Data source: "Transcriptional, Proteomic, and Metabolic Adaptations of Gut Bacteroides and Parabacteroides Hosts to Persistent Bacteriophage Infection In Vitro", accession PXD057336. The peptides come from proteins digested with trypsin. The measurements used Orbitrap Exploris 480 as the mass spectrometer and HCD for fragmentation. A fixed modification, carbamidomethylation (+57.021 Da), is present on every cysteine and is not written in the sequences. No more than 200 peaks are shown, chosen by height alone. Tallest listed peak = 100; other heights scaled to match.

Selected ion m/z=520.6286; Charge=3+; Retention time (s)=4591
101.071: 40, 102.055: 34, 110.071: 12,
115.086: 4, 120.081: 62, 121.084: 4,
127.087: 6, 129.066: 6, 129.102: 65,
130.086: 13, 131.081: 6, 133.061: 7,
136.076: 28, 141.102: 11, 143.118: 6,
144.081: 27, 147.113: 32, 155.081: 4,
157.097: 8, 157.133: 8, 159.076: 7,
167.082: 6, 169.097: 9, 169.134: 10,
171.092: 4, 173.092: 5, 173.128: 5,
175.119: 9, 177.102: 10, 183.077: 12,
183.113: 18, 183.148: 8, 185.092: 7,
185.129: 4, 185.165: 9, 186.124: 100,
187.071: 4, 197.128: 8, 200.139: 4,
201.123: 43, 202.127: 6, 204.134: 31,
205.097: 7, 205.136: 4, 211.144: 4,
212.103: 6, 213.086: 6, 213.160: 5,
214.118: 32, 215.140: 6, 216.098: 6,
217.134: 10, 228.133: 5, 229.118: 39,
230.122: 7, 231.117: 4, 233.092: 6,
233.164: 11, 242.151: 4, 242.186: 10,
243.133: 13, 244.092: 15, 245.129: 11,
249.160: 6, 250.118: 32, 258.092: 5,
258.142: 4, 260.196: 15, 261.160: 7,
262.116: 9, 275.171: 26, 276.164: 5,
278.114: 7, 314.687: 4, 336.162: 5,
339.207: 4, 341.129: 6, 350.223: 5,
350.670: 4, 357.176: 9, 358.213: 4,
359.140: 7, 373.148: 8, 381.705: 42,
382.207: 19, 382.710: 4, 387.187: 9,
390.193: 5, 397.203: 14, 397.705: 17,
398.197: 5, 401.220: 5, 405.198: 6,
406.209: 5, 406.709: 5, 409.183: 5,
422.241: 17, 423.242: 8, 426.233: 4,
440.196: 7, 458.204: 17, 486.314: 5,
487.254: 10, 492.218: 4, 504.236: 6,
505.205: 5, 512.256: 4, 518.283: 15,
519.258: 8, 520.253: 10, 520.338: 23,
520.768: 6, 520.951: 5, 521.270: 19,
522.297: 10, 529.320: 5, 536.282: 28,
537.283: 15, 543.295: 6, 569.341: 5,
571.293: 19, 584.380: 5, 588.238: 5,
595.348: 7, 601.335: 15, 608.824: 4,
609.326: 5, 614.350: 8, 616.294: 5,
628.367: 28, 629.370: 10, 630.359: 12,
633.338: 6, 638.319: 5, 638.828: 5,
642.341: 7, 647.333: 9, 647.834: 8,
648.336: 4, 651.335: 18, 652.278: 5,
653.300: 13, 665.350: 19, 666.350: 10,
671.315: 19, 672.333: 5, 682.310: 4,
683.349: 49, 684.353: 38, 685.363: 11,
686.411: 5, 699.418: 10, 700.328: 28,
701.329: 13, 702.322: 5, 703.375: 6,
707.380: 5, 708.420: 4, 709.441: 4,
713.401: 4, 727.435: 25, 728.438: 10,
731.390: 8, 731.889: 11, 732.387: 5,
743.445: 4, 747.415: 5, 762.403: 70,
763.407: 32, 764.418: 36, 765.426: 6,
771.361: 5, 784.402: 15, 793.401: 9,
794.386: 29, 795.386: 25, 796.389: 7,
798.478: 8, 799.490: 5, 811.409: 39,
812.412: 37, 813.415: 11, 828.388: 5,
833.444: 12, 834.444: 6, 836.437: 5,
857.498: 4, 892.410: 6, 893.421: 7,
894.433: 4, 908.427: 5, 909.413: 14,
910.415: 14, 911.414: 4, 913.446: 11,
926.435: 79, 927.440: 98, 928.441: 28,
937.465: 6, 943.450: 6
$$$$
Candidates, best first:
1. IKLASDVAPFLEEK | almost certain
Modifications: none
Elemental formula: C72H118N16O22
Calculated mass: 1558.8607 Da
Error: +2.1 ppm
Matched intensity: 23%
Bonds covered: 8 of 13
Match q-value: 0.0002
Residues the ladder does not order: I1-K2, L3-D6
Fragment ions:
m/z 102.055: imm. E
m/z 120.081: imm. F
m/z 121.084: imm. F iso1
m/z 129.102: y1-H2O
m/z 130.086: y1-NH3
m/z 147.113: y1
m/z 169.134: b3-H2O(2+)
m/z 242.186: b2
m/z 258.142: y2-H2O
m/z 314.687: b6(2+)
m/z 358.213: int(PFL)
m/z 381.705: y6(2+)
m/z 382.207: y6(2+) iso1
m/z 382.710: y6(2+) iso2
m/z 387.187: y3-H2O
m/z 405.198: y3
m/z 487.254: int(PFLE)
m/z 518.283: y4
m/z 569.341: b11-H2O(2+)
m/z 616.294: int(PFLEE)
m/z 628.367: b6
m/z 629.370: b6 iso1
m/z 651.335: y12-NH3(2+)
m/z 665.350: y5
m/z 666.350: y5 iso1
m/z 707.380: b13(2+)
m/z 727.435: b7
m/z 728.438: b7 iso1
m/z 762.403: y6
m/z 763.407: y6 iso1
m/z 798.478: b8
m/z 833.444: y7
m/z 834.444: y7 iso1